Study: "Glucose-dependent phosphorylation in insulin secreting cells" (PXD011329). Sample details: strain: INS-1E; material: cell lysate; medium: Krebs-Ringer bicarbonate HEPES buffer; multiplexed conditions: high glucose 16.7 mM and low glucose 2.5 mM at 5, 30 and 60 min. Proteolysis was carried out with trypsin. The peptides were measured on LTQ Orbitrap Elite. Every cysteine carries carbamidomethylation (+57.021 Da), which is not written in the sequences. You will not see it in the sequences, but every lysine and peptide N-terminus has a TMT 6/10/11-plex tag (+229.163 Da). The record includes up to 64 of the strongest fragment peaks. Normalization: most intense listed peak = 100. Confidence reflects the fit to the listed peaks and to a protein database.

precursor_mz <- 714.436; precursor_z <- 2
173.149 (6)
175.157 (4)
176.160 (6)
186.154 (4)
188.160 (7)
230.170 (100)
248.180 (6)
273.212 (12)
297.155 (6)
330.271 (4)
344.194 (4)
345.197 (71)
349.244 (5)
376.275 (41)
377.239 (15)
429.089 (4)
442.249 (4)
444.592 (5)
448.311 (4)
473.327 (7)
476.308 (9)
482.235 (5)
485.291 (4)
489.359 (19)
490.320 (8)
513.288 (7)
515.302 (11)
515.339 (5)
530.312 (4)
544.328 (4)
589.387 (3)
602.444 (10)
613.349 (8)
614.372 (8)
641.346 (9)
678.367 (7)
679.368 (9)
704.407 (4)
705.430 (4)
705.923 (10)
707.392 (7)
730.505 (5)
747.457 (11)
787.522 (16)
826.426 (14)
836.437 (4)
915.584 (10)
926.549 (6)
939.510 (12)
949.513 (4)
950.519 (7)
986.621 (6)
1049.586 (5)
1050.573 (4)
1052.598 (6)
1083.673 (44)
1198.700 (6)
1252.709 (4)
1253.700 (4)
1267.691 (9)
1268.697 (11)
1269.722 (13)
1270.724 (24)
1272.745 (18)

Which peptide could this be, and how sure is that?
DPAQGQLLK
Confidence: 99%

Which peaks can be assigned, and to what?
230.170 → cleaved tag
297.155 → int(PAQ)
345.197 → b1+
376.275 → y1+
442.249 → b2+
482.235 → int(PAQGQ)
485.291 → a3+
489.359 → y2+
513.288 → b3+
602.444 → y3+
613.349 → a4+
641.346 → b4+
705.430 → prec-H2O++
705.923 → prec-NH3++
730.505 → y4+
787.522 → y5+
826.426 → b6+
915.584 → y6+
939.510 → b7+
986.621 → y7+
1052.598 → b8+
1083.673 → y8+

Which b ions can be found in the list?
b1, b2, b3, b4, b6, b7 and b8.

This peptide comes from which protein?
Glycerol-3-phosphate dehydrogenase [NAD(+)], cytoplasmic (Gpd1, O35077), residues 170 to 178.

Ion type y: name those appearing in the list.
y1, y2, y3, y4, y5, y6, y7 and y8.